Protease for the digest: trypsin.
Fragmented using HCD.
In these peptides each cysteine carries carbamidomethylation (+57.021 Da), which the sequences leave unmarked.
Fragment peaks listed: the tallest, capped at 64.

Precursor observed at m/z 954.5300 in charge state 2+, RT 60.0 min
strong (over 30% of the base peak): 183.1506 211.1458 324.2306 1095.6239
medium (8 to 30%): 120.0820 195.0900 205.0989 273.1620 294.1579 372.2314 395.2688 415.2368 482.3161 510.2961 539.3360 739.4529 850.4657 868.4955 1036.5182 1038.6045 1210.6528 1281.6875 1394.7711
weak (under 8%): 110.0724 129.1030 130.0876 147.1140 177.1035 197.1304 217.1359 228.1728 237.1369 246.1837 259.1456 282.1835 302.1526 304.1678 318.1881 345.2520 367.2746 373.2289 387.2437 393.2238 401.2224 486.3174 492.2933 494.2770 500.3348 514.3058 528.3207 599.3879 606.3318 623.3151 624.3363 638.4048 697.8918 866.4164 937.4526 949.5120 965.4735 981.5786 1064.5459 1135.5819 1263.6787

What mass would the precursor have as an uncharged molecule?
Applying (m/z − 1.00728) × 2 yields 1907.045 Da.

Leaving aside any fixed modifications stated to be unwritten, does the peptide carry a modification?
Yes, the peptide bears deamidation on Q12.

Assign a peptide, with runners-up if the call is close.
FGVPIIADGGIQ(+0.98)TVGHVVK, probability 90%

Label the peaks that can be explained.
1095.6239 y11; 324.2306 int PII; 539.3360 y5; 1281.6875 y13; 1210.6528 y12; 294.1579 int VGH; 739.4529 y7; 510.2961 int PIIAD; 868.4955 y8; 1394.7711 y14; 205.0989 b2; 395.2688 int PIIA; 120.0820 Imm-F; 1038.6045 y10; 482.3161 y4; 981.5786 y9; 345.2520 y3; 514.3058 b5; 129.1030 y1-H2O; 638.4048 y6; 228.1728 y2-H2O; 110.0724 Imm-H; 246.1837 y2; 373.2289 a4; 147.1140 y1; 130.0876 y1-NH3; 304.1678 b3; 697.8918 y14(2+); 1263.6787 y13-H2O; 401.2224 b4; 177.1035 a2

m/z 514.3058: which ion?
It is b5 at m/z 514.3058: the first 5 residues (FGVPI), charge 1+.